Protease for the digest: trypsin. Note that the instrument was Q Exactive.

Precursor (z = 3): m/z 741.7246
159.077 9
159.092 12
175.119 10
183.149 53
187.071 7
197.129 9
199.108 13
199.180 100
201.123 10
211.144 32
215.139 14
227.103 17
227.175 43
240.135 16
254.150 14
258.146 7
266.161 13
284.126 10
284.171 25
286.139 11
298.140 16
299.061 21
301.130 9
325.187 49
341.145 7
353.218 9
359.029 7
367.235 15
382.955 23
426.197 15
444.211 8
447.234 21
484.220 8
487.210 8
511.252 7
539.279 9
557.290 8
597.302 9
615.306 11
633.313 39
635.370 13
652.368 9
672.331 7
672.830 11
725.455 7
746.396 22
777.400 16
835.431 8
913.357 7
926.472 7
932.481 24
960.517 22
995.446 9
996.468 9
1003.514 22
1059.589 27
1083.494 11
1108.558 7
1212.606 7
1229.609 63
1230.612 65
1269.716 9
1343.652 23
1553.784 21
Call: not identified